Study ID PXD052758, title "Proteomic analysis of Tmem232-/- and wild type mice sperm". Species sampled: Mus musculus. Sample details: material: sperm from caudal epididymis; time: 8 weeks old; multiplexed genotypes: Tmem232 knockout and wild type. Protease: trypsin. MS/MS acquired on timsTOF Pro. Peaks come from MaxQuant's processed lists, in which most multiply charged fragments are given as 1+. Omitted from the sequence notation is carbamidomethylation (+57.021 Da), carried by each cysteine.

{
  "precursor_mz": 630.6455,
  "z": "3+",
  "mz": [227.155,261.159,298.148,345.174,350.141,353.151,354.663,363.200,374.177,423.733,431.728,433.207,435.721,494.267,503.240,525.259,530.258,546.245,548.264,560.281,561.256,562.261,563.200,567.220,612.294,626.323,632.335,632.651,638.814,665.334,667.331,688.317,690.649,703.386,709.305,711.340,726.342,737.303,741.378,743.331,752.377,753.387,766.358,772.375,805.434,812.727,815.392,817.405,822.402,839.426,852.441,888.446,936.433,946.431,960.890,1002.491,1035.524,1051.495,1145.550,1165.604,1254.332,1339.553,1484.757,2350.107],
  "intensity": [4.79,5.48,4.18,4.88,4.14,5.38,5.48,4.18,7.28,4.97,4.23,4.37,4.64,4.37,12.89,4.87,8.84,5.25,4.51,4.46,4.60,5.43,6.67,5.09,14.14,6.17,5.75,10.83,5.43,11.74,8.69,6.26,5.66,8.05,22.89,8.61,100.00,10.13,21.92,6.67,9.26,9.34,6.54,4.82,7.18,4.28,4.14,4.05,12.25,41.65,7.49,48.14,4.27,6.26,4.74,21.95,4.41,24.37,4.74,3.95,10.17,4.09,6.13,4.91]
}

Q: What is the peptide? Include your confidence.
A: ADTVKPEFYLNSYTNK (very high, 99%)

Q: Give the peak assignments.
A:
y(2) 261.159
y(3)-NH3 345.174
b(8)-H2O^2+ 435.721
y(4) 525.259
y(5) 612.294
y(6)-NH3 709.305
y(6) 726.342
b(7) 741.378
y(12)^2+ 752.377
b(14)^2+ 815.392
y(7)-NH3 822.402
y(7) 839.426
y(14)^2+ 852.441
b(8) 888.446
y(8) 1002.491
b(9) 1051.495

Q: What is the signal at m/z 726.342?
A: It is y(6) at m/z 726.342: the last 6 residues (NSYTNK), charge 1+.